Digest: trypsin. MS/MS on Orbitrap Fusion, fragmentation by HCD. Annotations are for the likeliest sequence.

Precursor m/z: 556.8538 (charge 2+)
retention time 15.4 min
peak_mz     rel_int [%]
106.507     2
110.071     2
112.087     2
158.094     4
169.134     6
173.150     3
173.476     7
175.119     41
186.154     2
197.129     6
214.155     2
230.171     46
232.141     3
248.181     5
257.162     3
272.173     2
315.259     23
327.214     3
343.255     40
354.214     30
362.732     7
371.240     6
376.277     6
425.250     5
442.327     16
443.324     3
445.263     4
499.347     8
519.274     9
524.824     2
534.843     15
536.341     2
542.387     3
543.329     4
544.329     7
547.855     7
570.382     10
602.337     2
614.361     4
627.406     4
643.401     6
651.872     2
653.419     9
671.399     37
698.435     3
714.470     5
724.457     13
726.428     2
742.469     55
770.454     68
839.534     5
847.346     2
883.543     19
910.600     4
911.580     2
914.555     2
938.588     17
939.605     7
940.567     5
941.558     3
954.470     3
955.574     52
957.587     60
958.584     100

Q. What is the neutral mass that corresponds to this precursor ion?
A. The neutral mass is 1111.693 Da, from (m/z − 1.00728) × 2.

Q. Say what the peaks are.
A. 175.12: y1; 371.24: y3; 543.33: y5; 614.36: y6; 770.45: y8; 343.26: b1; 442.33: b2; 499.35: b3; 570.38: b4; 742.47: b6; 839.53: b7; 938.59: b8; 158.09: y1-NH3; 257.16: y2-NH3; 354.21: y3-NH3; 425.25: y4-NH3; 653.42: b5-H2O; 724.46: b6-H2O; 315.26: a1; 542.39: a4; 714.47: a6; 910.60: a8; 547.86: parent-H2O^2; 169.13: int PV-CO; 197.13: int PV; 112.09: imm. R-NH3; 230.17: cleaved tag

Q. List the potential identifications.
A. [TMT6plex]-IVGATAPVR
ID confidence: very high, 99%